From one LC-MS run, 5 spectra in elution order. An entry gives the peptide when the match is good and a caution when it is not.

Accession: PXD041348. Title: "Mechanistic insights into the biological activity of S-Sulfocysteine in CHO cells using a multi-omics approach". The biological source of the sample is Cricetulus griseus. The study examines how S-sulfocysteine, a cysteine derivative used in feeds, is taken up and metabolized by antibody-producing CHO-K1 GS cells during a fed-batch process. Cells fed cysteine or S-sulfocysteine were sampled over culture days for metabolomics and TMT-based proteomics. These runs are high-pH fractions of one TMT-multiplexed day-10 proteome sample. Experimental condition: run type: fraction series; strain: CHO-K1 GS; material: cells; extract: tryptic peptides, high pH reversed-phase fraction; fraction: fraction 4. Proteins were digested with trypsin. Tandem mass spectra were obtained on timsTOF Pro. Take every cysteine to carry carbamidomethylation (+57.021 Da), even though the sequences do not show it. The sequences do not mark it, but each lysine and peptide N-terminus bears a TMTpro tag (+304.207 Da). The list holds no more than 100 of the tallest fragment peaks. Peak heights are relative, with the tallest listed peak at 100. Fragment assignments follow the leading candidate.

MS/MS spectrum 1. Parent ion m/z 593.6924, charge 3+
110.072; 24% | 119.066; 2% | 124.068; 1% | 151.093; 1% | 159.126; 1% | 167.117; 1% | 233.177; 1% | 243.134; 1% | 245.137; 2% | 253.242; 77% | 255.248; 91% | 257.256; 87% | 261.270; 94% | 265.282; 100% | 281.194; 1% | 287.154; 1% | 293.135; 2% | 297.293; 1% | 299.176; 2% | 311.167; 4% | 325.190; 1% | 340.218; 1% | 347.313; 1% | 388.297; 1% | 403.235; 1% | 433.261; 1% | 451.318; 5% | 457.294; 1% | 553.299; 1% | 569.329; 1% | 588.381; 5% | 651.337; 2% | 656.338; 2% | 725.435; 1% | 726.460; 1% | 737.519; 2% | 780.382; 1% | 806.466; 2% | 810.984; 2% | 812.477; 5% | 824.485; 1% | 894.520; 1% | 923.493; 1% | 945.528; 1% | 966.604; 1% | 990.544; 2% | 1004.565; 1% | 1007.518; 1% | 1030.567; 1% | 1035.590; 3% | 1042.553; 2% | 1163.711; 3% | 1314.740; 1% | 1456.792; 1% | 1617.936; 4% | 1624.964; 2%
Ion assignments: y(1) (451.32) | y(2) (588.38) | y(3) (725.44) | y(4) (812.48) | y(6) (1042.55) | b(1) (737.52) | y(5)-H2O (923.49) | imm. H (110.07)
Proposed sequence: KTESHHK [highly likely, 90%]
Elemental formula: C60[13C]21H134N16[15N]6O21
Residues the ladder does not order: T2-E3

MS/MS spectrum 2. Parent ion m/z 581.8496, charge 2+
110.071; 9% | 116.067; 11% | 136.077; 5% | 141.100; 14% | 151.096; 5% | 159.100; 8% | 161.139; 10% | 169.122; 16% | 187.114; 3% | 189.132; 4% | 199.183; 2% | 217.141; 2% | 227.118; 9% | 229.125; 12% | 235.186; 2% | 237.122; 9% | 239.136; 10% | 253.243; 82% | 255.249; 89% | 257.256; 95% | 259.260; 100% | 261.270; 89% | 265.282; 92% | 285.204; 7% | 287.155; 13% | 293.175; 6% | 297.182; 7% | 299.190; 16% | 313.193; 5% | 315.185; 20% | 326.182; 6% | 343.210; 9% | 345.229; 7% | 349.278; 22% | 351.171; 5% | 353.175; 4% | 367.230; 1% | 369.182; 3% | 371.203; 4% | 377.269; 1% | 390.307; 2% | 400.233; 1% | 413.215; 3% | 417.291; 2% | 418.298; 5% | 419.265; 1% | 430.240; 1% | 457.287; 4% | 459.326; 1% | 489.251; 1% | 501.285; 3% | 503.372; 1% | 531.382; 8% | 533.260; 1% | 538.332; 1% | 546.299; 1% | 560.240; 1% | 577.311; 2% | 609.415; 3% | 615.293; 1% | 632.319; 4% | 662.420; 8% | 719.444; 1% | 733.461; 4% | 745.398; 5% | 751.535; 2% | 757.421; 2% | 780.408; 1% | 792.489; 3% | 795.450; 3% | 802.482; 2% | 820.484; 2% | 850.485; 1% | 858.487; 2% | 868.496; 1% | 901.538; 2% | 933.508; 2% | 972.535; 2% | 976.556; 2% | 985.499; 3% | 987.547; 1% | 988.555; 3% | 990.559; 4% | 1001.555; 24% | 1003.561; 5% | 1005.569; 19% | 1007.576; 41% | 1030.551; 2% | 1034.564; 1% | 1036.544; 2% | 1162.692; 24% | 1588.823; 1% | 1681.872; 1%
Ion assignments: y(3) (343.21) | y(4) (430.24) | y(5) (501.29) | y(6) (632.32) | y(7) (745.40) | b(1) (418.30) | b(2) (531.38) | b(3) (662.42) | b(4) (733.46) | b(5) (820.48) | y(2)-NH3 (229.13) | y(3)-NH3 (326.18) | y(4)-NH3 (413.22) | y(6)-NH3 (615.29) | b(5)-H2O (802.48) | a(1) (390.31) | parent (1162.69)
Proposed sequence: LLMASPAR [highly likely, 90%]
Elemental formula: C45[13C]7H92N12[15N]2O13S
Residues the ladder does not order: P6-R8

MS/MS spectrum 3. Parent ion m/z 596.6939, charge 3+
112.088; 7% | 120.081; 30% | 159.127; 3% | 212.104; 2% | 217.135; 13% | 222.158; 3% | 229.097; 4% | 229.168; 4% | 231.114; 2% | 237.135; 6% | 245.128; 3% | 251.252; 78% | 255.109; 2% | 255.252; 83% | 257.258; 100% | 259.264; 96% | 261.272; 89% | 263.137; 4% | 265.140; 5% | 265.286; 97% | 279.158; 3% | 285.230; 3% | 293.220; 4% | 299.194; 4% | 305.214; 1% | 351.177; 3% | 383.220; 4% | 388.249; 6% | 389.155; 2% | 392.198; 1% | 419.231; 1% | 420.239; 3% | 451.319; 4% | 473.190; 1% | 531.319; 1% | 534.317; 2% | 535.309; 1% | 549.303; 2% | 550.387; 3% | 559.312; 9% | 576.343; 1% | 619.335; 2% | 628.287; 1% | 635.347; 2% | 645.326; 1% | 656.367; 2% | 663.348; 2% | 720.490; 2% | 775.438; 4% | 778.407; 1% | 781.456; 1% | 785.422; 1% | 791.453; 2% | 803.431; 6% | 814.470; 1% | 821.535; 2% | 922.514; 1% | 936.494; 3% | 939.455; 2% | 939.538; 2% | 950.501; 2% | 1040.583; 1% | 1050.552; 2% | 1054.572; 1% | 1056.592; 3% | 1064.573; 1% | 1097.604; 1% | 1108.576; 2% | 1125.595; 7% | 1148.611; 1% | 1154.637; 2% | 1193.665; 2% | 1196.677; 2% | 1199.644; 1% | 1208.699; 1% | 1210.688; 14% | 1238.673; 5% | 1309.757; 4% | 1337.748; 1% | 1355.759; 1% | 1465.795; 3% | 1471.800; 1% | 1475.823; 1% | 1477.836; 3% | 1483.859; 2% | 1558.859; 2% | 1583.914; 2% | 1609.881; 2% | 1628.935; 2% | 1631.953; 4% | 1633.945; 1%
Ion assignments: y(1) (451.32) | y(2) (550.39) | y(4) (720.49) | y(5) (821.54) | b(1) (420.24) | b(2) (576.34) | b(7) (1125.60) | b(8) (1238.67) | b(9) (1337.75) | b(2)-NH3 (559.31) | b(3)-NH3 (656.37) | b(4)-NH3 (803.43) | b(5)-NH3 (950.50) | b(6)-H2O (1050.55) | b(7)-NH3 (1108.58) | a(7) (1097.60) | a(8) (1210.69) | a(9) (1309.76) | imm. F (120.08) | whole tag (305.21)
Proposed sequence: DRPFFTGLVK [highly likely, 90%]
Elemental formula: C72[13C]14H136N16[15N]4O20
Residues the ladder does not order: P3-F5

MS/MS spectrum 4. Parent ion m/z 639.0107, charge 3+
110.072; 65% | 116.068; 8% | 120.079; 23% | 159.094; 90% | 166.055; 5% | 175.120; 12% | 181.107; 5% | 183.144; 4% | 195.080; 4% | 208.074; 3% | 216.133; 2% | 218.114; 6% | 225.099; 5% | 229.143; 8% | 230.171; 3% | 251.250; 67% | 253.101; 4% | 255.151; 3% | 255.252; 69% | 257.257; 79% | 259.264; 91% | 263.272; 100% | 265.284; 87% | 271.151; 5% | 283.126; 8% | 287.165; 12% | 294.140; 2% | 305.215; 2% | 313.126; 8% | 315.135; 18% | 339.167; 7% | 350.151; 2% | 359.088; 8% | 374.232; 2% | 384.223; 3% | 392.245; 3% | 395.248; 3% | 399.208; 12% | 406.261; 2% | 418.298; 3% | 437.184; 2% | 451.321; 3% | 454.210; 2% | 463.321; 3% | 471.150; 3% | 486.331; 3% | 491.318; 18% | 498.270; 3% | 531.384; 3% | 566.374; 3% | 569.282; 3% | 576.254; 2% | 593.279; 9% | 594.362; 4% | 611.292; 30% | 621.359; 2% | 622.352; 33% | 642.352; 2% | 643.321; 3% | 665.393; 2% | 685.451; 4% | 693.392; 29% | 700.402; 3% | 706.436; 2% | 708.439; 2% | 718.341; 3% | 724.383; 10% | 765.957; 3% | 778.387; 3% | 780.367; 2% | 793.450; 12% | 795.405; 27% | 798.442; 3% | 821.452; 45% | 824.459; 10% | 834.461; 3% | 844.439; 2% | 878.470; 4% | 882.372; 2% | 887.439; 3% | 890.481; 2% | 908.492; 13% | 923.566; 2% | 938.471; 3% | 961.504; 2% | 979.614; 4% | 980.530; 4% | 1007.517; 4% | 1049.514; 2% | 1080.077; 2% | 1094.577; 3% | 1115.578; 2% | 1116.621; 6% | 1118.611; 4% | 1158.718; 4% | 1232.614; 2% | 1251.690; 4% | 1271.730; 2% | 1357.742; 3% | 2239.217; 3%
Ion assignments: y(1) (175.12) | y(3) (399.21) | y(5) (611.29) | y(6) (724.38) | y(7) (795.41) | y(8) (908.49) | y(9) (1094.58) | b(1) (392.25) | b(2) (491.32) | b(3) (622.35) | b(4) (693.39) | b(5) (821.45) | b(6) (1007.52) | y(5)-H2O (593.28) | y(7)-NH3 (778.39) | y(8)-H2O (890.48) | a(2) (463.32) | a(3) (594.36) | a(4) (665.39) | a(5) (793.45) | imm. H (110.07) | imm. W (159.09) | whole tag (305.22)
Proposed sequence: SVMAQWLAIPDHSR [almost certain, 99%]
Elemental formula: C79[13C]7H136N22[15N]2O23S
Residues the ladder does not order: P10-D11, H12-S13

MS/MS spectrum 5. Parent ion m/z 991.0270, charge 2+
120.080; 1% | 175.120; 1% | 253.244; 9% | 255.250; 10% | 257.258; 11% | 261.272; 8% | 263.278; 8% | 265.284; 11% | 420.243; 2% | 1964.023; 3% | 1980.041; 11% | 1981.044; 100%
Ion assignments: y(1) (175.12) | b(1) (420.24) | parent (1981.04) | imm. F (120.08)
Proposed sequence: DPNSGFVFNLSPLNR [about even, 60%]